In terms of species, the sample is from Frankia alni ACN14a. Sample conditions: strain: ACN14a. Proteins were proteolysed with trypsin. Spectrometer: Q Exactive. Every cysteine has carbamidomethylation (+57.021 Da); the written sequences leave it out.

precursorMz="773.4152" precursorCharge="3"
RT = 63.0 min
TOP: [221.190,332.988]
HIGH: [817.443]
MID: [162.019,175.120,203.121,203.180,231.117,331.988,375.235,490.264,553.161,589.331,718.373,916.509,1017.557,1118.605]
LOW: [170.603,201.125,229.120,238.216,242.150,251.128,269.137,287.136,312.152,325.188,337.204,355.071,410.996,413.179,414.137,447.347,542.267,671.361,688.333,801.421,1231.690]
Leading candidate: MVESLQISAQLTTVVEVDVTR, probability 99%
Monoisotopic mass: 2317.2199 Da; Bond coverage: 13 of 20; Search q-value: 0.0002; Protein match: Dihydrolipoamide acetyltransferase component of pyruvate dehydrogenase complex (sucB, Q0RFF3); Observed mass: 2317.224 Da
Explained peaks:
- y(1)+, 175.120
- y(3)+, 375.235
- y(4)+, 490.264
- y(5)+, 589.331
- y(6)+, 718.373
- y(7)+, 817.443
- y(8)+, 916.509
- y(9)+, 1017.557
- y(10)+, 1118.605
- y(11)+, 1231.690
- b(2)+, 231.117
- b(6)+, 688.333
- b(7)+, 801.421
- b(5)-H2O+, 542.267
- a(2)+, 203.121
- internal-SL, 201.125
- internal-VE, 229.120
- internal-LQ, 242.150
- internal-SAQ, 287.136